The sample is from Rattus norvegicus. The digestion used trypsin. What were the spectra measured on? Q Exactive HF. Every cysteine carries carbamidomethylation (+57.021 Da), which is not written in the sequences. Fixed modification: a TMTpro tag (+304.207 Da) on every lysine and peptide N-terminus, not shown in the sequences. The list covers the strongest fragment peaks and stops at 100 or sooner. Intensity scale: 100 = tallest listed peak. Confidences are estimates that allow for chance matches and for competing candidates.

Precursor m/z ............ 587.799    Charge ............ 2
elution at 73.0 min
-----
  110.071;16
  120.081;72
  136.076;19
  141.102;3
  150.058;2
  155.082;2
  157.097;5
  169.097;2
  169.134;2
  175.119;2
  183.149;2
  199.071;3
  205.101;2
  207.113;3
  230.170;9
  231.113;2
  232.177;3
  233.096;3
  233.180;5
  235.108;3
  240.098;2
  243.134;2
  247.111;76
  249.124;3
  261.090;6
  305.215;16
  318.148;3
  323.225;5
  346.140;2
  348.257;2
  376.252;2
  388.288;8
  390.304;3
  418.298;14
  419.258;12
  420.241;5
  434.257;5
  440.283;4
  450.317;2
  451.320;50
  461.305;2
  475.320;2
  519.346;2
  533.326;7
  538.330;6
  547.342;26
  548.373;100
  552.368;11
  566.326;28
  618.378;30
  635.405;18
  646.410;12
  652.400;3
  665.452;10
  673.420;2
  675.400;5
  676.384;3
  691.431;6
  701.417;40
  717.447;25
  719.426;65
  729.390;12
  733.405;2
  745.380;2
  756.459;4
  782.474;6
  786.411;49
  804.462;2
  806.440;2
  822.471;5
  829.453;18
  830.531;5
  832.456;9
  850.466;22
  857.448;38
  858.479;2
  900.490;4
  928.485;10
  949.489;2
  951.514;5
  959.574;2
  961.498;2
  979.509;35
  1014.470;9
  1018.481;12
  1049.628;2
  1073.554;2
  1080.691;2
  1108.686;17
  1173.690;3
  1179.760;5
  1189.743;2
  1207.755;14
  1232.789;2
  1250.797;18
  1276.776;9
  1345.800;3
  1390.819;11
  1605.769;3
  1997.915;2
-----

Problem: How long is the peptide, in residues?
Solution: 8 residues long.

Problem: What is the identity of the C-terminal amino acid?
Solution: M (methionine).

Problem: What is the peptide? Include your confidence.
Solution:
1) NFYGAAPM [firm, 99%]

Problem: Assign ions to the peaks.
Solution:
Imm-F	120.081
Imm-Y	136.076
y1	150.058
y2	247.111
tag ion	305.215
y3	318.148
b1	419.258
a2	538.330
b2	566.326
b3	729.390
b4	786.411
a5	829.453
b5	857.448
a6	900.490
b6	928.485

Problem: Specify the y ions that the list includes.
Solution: y1, y2 and y3.